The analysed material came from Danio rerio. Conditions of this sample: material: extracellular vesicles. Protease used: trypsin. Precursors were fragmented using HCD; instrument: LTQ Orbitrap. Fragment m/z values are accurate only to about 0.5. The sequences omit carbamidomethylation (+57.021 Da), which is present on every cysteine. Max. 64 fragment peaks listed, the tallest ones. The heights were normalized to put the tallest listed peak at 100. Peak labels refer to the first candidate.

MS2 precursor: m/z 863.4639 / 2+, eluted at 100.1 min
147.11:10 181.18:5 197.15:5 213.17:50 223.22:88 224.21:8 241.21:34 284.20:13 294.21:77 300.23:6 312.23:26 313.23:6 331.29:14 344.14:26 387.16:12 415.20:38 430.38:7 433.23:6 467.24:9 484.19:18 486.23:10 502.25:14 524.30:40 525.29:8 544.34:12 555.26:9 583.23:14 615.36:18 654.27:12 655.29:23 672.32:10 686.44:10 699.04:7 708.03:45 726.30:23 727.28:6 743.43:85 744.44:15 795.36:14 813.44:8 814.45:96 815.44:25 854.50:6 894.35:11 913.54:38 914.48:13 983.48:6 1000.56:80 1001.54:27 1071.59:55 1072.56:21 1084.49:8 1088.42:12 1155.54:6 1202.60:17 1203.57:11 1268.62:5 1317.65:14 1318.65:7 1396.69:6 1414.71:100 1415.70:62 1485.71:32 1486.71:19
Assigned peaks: 147.11 y1, 331.29 y3, 430.38 y4, 544.34 y5, 615.36 y6, 686.44 y7, 743.43 y8, 814.45 y9, 913.54 y10, 1000.56 y11, 1071.59 y12, 1202.60 y13, 1317.65 y14, 1414.71 y15, 708.03 y15²⁺, 1485.71 y16, 241.21 b2, 312.23 b3, 524.30 b5, 655.29 b6, 726.30 b7, 813.44 b8, 983.48 b10, 1396.69 y15-H2O, 699.04 y15-H2O²⁺, 223.22 b2-H2O, 294.21 b3-H2O, 795.36 b8-H2O, 894.35 b9-H2O, 213.17 a2, 284.20 a3, 1268.62 a14, 854.50 prec-H2O²⁺, 525.29 b5 iso1, 727.28 b7 iso1, 744.44 y8 iso1, 815.44 y9 iso1, 914.48 y10 iso1, 1001.54 y11 iso1, 1072.56 y12 iso1, 1203.57 y13 iso1, 1318.65 y14 iso1, 1415.70 y15 iso1, 1486.71 y16 iso1
Likeliest peptide: [+26.0157]-ITAPDMASVAGAANVAIK, 0.85 or another sequence or form, 0.15
PTMs: an acetaldehyde adduct on the N-terminus; Mass error: +0.1 ppm; Bond coverage: 15 of 17; Precursor neutral mass: 1724.913 Da